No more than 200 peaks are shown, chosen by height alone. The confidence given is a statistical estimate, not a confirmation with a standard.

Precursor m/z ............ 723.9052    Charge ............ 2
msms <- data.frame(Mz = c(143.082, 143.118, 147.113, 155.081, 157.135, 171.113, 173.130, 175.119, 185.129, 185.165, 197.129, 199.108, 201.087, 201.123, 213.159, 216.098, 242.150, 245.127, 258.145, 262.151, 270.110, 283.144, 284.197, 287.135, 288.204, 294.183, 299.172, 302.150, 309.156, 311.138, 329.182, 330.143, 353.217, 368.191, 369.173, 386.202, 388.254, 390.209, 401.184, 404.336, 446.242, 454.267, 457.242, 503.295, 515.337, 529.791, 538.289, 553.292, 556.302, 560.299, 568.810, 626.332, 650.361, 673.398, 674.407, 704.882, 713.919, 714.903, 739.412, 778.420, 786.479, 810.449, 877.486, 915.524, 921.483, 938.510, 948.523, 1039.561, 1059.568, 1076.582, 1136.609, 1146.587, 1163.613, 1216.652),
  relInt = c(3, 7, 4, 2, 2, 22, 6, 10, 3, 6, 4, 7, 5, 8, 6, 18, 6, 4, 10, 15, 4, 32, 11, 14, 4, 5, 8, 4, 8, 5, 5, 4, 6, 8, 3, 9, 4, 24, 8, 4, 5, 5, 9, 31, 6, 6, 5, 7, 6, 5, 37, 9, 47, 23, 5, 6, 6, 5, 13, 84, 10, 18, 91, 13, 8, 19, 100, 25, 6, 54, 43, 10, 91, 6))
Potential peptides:
1. LGISQAVQFLQSR (confidence 99%)
Theoretical neutral mass: 1445.7991 Da; Measured neutral mass: 1445.796 Da; Order not shown by the fragments: L1-G2
Fragment matches: 175.119 (y(1)) | 262.151 (y(2)) | 390.209 (y(3)) | 503.295 (y(4)) | 650.361 (y(5)) | 778.420 (y(6)) | 877.486 (y(7)) | 948.523 (y(8)) | 1076.582 (y(9)) | 1163.613 (y(10)) | 171.113 (b(2)) | 284.197 (b(3)) | 245.127 (y(2)-NH3) | 529.791 (y(9)-H2O^2+) | 1146.587 (y(10)-NH3) | 353.217 (b(4)-H2O) | 553.292 (b(6)-NH3) | 143.118 (a(2)) | 714.903 (parent-H2O^2+) | 173.130 (int. IS-CO) | 201.123 (int. IS) | 216.098 (int. SQ) | 242.150 (int. LQ) | 258.145 (int. GIS) | 287.135 (int. SQA) | 299.172 (int. QAV) | 329.182 (int. ISQ) | 386.202 (int. GISQ) | 446.242 (int. AVQF)

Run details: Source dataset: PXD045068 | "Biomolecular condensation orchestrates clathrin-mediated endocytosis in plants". Taxon: Arabidopsis thaliana. Sample details: strain: PSB-D; material: cell suspension culture. Digestion of the proteins employed trypsin. Data were collected on Q Exactive.